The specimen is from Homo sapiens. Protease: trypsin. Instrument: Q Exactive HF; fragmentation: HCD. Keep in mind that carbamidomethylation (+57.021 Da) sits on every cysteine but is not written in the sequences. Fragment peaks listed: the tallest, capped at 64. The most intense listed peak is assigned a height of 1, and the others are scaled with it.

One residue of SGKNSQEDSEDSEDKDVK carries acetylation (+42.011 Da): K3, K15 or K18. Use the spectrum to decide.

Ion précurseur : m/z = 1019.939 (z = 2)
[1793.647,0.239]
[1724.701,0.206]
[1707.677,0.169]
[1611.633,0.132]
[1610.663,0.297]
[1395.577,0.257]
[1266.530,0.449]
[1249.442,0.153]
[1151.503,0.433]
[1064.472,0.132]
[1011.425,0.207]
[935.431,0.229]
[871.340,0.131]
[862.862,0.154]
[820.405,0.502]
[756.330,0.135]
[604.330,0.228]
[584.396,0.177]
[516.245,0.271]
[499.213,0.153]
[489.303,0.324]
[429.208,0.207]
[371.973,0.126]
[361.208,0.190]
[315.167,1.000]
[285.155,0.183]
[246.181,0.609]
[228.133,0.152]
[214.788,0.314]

On the basis of b3 at 315.167, y7 at 820.405 and y11 at 1266.530, the site that fits is K3, not K15. Checked against y2 at 246.181, b3 at 315.167 and y7 at 820.405: K3 fits, no fit for K18. The site is K3, that is, SGK[Acetyl]NSQEDSEDSEDKDVK.

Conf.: probable
Marked peaks: 228.133 (internal GK[Acetyl]); 246.181 (y2); 285.155 (internal K[Acetyl]N); 315.167 (b3); 361.208 (y3); 429.208 (b4); 489.303 (y4); 499.213 (b5-NH3); 516.245 (b5); 604.330 (y5); 820.405 (y7); 862.862 (y15++); 871.340 (b8-NH3); 935.431 (y8); 1011.425 (precursor-NH3++); 1064.472 (y9); 1151.503 (y10); 1266.530 (y11); 1395.577 (y12); 1610.663 (y14); 1707.677 (y15-NH3); 1724.701 (y15)